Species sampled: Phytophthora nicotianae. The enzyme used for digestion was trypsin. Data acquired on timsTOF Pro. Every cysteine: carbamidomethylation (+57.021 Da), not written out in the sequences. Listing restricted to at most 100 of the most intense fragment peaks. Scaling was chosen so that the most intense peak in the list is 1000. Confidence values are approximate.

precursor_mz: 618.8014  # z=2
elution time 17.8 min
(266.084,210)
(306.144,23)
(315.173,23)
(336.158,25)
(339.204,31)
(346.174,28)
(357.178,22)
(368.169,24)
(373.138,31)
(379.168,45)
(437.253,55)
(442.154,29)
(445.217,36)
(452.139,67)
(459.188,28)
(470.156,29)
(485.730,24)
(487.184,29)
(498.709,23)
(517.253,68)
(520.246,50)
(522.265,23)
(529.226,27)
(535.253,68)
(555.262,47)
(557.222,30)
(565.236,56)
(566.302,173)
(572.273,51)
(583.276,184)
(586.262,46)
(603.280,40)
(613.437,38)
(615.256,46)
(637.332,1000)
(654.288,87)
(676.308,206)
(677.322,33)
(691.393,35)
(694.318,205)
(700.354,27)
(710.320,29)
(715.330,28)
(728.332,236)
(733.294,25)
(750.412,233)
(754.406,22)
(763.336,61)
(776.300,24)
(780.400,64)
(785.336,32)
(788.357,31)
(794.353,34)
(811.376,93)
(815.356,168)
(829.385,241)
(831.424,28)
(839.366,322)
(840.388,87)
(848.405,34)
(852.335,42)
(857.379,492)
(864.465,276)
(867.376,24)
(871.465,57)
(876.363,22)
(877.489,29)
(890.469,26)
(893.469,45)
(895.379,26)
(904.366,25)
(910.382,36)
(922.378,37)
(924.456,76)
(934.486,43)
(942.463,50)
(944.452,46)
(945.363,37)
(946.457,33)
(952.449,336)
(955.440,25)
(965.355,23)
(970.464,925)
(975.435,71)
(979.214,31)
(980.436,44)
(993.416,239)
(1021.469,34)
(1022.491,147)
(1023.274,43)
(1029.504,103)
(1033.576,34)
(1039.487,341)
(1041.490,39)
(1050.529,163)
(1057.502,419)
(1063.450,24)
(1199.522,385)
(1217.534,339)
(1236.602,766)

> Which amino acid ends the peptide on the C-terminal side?
Arginine (R).

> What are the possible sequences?
ADGENIAEVYR
Confidence: firm
Could also be: none in contention

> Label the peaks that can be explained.
357.178 -> ENI internal | 373.138 -> b4 | 437.253 -> y3 | 459.188 -> a5 | 470.156 -> b5-NH3 | 487.184 -> b5 | 517.253 -> y9-NH3++ | 566.302 -> y4 | 583.276 -> y10++ | 637.332 -> y5 | 654.288 -> b7-NH3 | 750.412 -> y6 | 864.465 -> y7 | 1050.529 -> y9 | 1236.602 -> p